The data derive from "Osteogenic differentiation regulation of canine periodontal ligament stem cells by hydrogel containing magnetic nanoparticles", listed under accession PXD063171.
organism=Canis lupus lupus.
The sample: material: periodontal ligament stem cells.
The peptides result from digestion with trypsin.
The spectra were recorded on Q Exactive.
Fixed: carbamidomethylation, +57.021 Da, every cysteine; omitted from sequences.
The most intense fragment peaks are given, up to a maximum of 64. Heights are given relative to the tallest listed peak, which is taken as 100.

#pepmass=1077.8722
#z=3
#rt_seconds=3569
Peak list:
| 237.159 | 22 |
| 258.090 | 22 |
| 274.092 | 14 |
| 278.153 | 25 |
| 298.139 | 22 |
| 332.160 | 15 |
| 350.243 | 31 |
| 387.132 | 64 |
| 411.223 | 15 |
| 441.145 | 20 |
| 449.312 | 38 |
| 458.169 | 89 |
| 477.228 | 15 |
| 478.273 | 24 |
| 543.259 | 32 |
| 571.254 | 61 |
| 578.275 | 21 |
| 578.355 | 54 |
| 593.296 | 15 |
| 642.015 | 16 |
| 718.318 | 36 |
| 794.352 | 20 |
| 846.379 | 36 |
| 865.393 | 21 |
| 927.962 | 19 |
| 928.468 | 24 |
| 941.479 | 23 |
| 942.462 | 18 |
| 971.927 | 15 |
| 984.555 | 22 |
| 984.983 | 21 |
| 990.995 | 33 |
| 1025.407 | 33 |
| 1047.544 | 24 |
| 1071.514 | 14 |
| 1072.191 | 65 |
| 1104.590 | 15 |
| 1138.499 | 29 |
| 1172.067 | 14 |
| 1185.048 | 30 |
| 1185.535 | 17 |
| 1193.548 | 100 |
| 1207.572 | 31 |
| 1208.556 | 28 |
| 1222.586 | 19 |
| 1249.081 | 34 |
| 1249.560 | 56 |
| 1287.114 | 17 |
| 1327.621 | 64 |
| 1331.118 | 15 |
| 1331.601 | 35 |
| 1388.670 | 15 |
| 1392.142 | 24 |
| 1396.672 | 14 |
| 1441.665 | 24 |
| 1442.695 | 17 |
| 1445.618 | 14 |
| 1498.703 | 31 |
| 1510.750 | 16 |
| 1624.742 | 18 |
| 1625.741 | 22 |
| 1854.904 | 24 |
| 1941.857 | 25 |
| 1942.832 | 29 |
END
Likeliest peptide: LVGEFLETTCINPTFICDHPQIMSPLAK, fairly high, 90%
Molecular formula: C144H227N35O43S3
Theoretical neutral mass: 3230.5814 Da
Precursor mass error: +4.1 ppm
Bond coverage: 7 of 27
From protein: Lysine--tRNA ligase (KARS1, A0A8C0S9D2)
Protein positions: 475-502
Protein's organism: Canis lupus
Order taken from the database: L1-L6, T9-I11, P13-I16, C17-H19, P20-K28
Peak annotations:
m/z 927.962: y16++
m/z 928.468: y16++ M+1
m/z 984.555: y9
m/z 984.983: y17++
m/z 1072.191: p-NH3+++
m/z 1104.590: y10-NH3
m/z 1172.067: y20++
m/z 1222.586: y21++
m/z 1287.114: y22++
m/z 1396.672: y12
m/z 1498.703: b26-H2O++
m/z 1854.904: y16